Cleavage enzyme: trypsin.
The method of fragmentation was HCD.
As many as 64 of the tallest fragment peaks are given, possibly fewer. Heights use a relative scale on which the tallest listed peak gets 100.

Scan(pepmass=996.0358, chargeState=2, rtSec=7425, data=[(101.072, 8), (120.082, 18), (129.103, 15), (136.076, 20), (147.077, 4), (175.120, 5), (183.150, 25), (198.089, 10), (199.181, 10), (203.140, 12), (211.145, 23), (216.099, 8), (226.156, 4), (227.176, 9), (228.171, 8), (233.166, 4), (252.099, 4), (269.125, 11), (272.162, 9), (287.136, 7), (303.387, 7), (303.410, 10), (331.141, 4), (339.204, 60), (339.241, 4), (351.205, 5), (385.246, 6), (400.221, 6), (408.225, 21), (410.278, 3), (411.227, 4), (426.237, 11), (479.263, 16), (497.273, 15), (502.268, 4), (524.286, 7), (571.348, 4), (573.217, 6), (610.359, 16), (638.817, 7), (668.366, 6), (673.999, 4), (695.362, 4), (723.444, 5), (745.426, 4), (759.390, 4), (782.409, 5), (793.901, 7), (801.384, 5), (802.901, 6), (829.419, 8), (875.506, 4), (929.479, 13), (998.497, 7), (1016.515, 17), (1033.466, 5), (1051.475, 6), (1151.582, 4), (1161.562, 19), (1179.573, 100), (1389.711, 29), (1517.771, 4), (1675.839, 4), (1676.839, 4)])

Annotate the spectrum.
203.140 y2 +IA | 226.156 b2 +KP | 339.241 b3 +L | 410.278 b4 +A | 668.366 b6 +EE | 782.409 b7 +N | 929.479 b8 +F | 1016.515 b9 +S | 1179.573 b10 +Y | 638.817 b11++ +P | 1389.711 b12 +I | 695.362 b12++ | 1517.771 b13 +Q | 759.390 b13++ | 802.901 b14++ +S | 1675.839 b15 +A | 998.497 b9-H2O | 1161.562 b10-H2O | 793.901 b14-H2O++ | 829.419 b15-H2O++ | 1151.582 a10 | 183.150 int(PL-CO) | 198.089 int(QS-H2O) | 199.181 int(II-CO) | 211.145 int(PL) | 216.099 int(QS) | 227.176 int(II) | 269.125 int(QSA-H2O) | 272.162 int(SAI) | 287.136 int(QSA) | 339.204 int(PIQ) | 385.246 int(SAII) | 400.221 int(IQSA) | 411.227 int(PLAE) | 426.237 int(PIQS) | 497.273 int(PIQSA) | 502.268 int(YPIQ) | 610.359 int(PIQSAI) | 101.072 immonium Q | 120.082 immonium F | 136.076 immonium Y | 1676.839 b15 M+1

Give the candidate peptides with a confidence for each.
KPLAEENFSYPIQSAIIA (confident, 99%)

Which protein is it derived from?
Alpha-aminoadipic semialdehyde synthase, mitochondrial (BEST:CK02318, Q6NP53), residues 468 to 485; it is shared, with other genes numbering 1.

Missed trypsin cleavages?
No missed cleavages.